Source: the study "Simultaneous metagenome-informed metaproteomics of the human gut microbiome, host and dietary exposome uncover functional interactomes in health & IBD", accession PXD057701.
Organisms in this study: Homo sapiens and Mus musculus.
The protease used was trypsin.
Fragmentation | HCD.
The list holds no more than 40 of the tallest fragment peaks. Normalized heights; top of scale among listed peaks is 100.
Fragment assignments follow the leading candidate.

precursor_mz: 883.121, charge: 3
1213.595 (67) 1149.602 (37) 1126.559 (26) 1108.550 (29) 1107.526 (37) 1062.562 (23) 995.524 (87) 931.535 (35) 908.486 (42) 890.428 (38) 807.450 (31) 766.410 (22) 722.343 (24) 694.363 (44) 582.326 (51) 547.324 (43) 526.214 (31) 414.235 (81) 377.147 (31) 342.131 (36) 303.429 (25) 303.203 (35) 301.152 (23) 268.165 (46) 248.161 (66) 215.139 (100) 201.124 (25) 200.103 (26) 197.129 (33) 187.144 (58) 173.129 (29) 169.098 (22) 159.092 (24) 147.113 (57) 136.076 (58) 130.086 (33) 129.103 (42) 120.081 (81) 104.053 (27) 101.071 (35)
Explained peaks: y1 +K at 147.11, y2 +T at 248.16, y4 +WL at 547.32, y5 +M[Oxidation] at 694.36, y6 +I at 807.45, y7 +T at 908.49, y8 +S at 995.52, y9 +M at 1126.56, y10 +S at 1213.60, b2 +LT at 215.14, b4 +AQ at 414.24, b6 +PA at 582.33, b8 +PS at 766.41, b11 +PED at 1107.53, y1-H2O at 129.10, y1-NH3 at 130.09, y9-CH4SO at 1062.56, y9-H2O at 1108.55, y10-CH4SO at 1149.60, b2-H2O at 197.13, b3-H2O at 268.17, a2 at 187.14, int(PA) at 169.10, int(LS-CO) at 173.13, int(AQ) at 200.10, int(LS) at 201.12, int(TAQ) at 301.15, int(PED) at 342.13, int(PSPED) at 526.21, Imm-Q at 101.07, Imm-M at 104.05, Imm-W at 159.09
Candidates:
* LTAQPAPSPEDLTLSMSTIM[Oxidation]WLTK [0.99]
Chemical formula: C117H191N27O38S2
Calculated monoisotopic mass: 2646.3285 Da
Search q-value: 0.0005
Observed mass: 2646.341 Da
Order taken from the database: L1-T2, A3-Q4, P5-A6, P7-S8, P9-D11, L12-L14, W21-L22